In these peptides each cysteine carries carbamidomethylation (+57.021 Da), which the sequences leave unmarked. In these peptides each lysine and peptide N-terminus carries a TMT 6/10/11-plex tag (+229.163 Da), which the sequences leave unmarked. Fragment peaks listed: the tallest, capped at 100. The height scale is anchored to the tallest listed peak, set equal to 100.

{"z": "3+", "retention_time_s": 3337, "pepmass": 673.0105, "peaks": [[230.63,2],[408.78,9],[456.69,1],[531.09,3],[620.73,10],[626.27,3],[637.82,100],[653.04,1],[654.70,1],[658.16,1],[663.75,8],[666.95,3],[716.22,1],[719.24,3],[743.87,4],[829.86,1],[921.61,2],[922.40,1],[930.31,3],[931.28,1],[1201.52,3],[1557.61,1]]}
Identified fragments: {"y3(2+)": 230.63, "y7(2+)": 408.78, "y14(2+)": 743.87, "b3": 531.09, "b5": 716.22, "b7": 930.31, "b10": 1201.52, "b14": 1557.61, "precursor-18(3+)": 666.95}
Possible identities:
- EGDGQLTVGDAGLDRER	0.99
Chemical formula: C79[13C]4H138N25[15N]O32 | Monoisotopic mass: 2016.0075 Da | Precursor error: +1.1 ppm | Matched intensity: 18% | Bonds covered: 5 of 16 | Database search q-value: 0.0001 | Neutral mass: 2016.010 Da

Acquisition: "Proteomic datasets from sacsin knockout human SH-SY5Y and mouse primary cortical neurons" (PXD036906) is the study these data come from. The origin of the sample is Mus musculus. Enzyme: trypsin. The fragments were produced by CID. Expect fragment mass errors of up to 0.5 m/z.